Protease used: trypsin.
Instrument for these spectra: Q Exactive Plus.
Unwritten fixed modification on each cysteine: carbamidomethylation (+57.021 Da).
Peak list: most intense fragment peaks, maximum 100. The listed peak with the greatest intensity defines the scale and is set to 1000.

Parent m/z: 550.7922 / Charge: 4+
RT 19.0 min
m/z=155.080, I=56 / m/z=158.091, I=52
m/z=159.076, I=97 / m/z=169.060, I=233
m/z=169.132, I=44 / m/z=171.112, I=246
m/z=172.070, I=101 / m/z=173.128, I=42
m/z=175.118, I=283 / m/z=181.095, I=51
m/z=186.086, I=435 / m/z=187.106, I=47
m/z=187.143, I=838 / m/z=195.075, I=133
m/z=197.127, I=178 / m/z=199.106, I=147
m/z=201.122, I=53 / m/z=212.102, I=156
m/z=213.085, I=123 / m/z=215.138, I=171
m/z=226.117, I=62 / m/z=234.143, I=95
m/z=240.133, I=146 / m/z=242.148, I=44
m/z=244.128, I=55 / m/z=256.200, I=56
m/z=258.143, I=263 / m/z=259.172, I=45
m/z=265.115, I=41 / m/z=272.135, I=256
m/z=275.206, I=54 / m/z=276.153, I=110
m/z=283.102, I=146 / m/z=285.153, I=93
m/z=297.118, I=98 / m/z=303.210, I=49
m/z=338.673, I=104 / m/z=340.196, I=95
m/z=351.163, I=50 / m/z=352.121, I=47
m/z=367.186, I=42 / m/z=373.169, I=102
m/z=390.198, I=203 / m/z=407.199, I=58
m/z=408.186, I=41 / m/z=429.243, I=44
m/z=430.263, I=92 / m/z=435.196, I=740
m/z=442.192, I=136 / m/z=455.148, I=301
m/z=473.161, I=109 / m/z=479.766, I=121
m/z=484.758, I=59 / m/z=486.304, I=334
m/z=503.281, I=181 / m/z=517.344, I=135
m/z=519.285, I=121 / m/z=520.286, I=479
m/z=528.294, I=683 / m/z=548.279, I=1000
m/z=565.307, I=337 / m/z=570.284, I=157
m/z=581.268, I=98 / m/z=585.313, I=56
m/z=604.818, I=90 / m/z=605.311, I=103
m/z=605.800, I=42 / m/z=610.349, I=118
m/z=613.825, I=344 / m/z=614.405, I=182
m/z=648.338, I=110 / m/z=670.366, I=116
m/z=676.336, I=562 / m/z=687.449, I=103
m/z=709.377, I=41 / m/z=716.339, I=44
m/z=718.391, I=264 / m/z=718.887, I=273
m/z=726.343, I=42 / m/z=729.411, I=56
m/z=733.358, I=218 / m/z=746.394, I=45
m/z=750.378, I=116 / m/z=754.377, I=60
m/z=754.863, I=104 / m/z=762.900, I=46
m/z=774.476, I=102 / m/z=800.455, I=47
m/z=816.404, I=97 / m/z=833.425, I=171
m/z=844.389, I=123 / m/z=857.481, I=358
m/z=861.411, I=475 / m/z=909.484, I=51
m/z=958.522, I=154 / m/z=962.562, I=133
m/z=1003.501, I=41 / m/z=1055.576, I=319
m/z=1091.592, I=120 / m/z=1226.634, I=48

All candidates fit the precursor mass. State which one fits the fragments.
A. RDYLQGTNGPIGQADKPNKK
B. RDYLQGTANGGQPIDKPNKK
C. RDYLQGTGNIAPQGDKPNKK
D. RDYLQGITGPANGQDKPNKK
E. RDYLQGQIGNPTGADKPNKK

Option E, RDYLQGQIGNPTGADKPNKK. Matches among the b and y ions: 13 for A, 12 for B, 12 for C, 14 for D and 23 for E.

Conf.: firm, 99%
Fragment assignments:
  548.28 b4
  435.20 b3
  528.29 y10++
  676.34 b5
  520.29 a4
  861.41 b7
  186.09 internal-QG
  857.48 y8
  613.83 y12++
  486.30 y4
  1055.58 y10
  272.14 b2
  171.11 internal-IG
  733.36 b6
  833.43 a7
  570.28 internal-PTGADK
  212.10 internal-NP
  958.52 y9
  199.11 internal-PT
  442.19 internal-PTGAD
  844.39 b7-NH3
  479.77 y9++
  519.29 y10-H2O++
  670.37 y13++
  648.34 a5
  338.67 b5++
  605.31 y12-NH3++
  172.07 internal-GN
  159.08 internal-TG
  340.20 internal-KPN
  285.15 internal-IGN
  604.82 y12-H2O++
  407.20 a3
  585.31 y11++
  729.41 y6
  244.13 internal-DK
  275.21 y2
  158.09 internal-QG-CO
  181.10 internal-PT-H2O
  1226.63 y12
  800.46 y7
  762.90 y15++
  429.24 y8++
  716.34 b6-NH3
  242.15 internal-LQ
  367.19 b6++
Looks chimeric with: TLSEKETSSGLTLKR (3+), giving y1 175.12, b2 215.14, y2 303.21, y4 517.34, y6 687.45, y7 774.48, y9 962.56, y10 1091.59